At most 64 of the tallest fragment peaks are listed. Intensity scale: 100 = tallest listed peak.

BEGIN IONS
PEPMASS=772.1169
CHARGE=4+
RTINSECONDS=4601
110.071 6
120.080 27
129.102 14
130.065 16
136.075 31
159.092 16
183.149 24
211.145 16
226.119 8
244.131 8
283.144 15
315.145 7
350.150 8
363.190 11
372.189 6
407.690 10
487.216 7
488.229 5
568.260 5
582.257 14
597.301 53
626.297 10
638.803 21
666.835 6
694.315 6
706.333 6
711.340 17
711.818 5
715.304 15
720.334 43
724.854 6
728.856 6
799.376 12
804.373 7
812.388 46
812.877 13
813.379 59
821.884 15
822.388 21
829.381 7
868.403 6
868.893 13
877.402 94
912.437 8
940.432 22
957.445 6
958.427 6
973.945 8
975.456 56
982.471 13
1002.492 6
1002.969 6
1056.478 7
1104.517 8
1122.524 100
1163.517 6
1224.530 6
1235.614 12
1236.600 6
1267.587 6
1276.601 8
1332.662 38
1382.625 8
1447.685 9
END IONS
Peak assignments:
363.190,y3 +SEK
597.301,y5 +PH
711.340,y6 +N
812.388,y7 +T
975.456,y8 +Y
488.229,y8^2
1122.524,y9 +F
1235.614,y10 +L
1332.662,y11 +P
666.835,y11^2
244.131,b2 +DK
372.189,b3 +Q
487.216,b4 +D
715.304,b7 +GGN
407.690,b8^2 +V
1163.517,b11 +PDH
582.257,b11^2
1276.601,b12 +I
638.803,b12^2
720.334,b13^2 +Y
813.379,b14^2 +W
877.402,b15^2 +Q
982.471,b17^2 +PL
129.102,y1-18
694.315,y6-17
957.445,y8-18
958.427,y8-17
1104.517,y9-18
226.119,b2-18
711.818,b13-17^2
804.373,b14-18^2
868.403,b15-18^2
868.893,b15-17^2
183.149,internal PL-28
211.145,internal PL
315.145,internal WQ
350.150,internal YW
626.297,internal PDHIY
110.071,imm H
120.080,imm F
136.075,imm Y
159.092,imm W
First choice: DKQDGGNVPDHIYWQPLFYTNPHSEK
Conf.: firm
Chemical formula: C140H197N37O43; Mass error: +0.6 ppm; Cleavages seen: 17 of 25; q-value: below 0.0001; Source protein: Rhoptry kinase family protein ROP26 (Incomplete catalytic triad) (ROP26, A0A125YSW0); Location: 120-145; Observed mass: 3084.438 Da; Residues the ladder does not order: D1-K2, G5-N7, P9-H11, P22-H23, S24-K26

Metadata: The material is from Toxoplasma gondii ME49. Proteins were cut into peptides with trypsin. For these measurements the instrument was Orbitrap Eclipse.